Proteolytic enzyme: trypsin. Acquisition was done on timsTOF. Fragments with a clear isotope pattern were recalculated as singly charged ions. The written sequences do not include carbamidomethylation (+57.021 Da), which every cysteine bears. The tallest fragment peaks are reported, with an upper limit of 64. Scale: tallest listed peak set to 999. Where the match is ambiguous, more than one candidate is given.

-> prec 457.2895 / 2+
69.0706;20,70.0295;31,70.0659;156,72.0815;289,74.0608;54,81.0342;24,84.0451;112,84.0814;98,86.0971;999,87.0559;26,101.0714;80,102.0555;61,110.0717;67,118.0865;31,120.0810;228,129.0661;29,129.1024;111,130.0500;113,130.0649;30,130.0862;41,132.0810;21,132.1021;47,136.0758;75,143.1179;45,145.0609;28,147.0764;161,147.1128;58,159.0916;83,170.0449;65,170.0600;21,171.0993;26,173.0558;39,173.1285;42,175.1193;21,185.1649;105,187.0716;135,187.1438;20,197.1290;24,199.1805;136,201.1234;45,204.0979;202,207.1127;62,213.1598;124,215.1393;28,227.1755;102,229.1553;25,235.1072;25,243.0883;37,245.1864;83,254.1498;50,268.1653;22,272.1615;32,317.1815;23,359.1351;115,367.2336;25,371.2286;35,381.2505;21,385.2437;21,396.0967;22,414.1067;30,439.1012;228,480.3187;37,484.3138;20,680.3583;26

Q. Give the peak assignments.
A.
147.0764  y1
204.0979  y2
317.1815  y3
227.1755  b2
129.0661  y1-H2O
130.0500  y1-NH3
187.0716  y2-NH3
381.2505  b4-H2O
480.3187  b5-H2O
199.1805  a2
173.1285  internal-TV-CO
185.1649  internal-VI-CO
201.1234  internal-TV
213.1598  internal-VI
254.1498  internal-ATV-H2O
272.1615  internal-ATV
371.2286  internal-ATVV
385.2437  internal-LATV
72.0815  immonium V
74.0608  immonium T
84.0451  immonium Q-NH3
86.0971  immonium L/I
101.0714  immonium Q

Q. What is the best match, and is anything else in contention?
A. LLATVVIGQ
Probability correct: 95%
Lower-ranked matches: none